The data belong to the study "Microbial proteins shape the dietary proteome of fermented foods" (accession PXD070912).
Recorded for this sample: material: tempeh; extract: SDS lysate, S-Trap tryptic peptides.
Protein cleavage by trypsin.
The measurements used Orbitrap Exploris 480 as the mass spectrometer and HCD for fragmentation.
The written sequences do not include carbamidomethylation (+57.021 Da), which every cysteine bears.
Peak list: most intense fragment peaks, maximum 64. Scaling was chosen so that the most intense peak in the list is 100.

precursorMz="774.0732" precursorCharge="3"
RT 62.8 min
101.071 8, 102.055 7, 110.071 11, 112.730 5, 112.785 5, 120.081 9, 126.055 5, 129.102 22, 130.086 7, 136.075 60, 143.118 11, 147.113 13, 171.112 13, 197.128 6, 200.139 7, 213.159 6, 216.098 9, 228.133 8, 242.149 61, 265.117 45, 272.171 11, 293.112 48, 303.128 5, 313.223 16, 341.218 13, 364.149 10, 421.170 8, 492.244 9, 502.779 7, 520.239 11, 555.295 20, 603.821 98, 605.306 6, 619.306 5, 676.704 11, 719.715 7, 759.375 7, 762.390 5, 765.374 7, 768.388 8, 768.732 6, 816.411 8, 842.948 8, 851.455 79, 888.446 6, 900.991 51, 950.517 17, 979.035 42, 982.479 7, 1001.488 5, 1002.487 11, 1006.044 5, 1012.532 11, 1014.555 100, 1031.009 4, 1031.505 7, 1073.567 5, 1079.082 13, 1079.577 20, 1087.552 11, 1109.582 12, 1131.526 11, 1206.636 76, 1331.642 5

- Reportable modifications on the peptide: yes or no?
  None.

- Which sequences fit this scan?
  * YEAGVVPPARFEAPRYEAGIK: 99%

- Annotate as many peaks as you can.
  147.113: y1 +K
502.779: y9²⁺
851.455: y15²⁺
900.991: y16²⁺ +V
950.517: y17²⁺ +V
979.035: y18²⁺ +G
1014.555: y19²⁺ +A
676.704: y19³⁺
1079.082: y20²⁺ +E
719.715: y20³⁺
293.112: b2 +YE
364.149: b3 +A
421.170: b4 +G
520.239: b5 +V
619.306: b6 +V
1031.009: b19²⁺
1087.552: b20²⁺ +I
129.102: y1-H2O
130.086: y1-NH3
842.948: y15-NH3²⁺
1006.044: y19-NH3²⁺
265.117: a2
492.244: a5
143.118: internal GI-CO
171.112: internal GI
197.128: internal VP
228.133: internal AGV
242.149: internal AGI
102.055: imm E
120.081: imm F
136.075: imm Y
1031.505: b19²⁺+i
1079.577: y20²⁺+i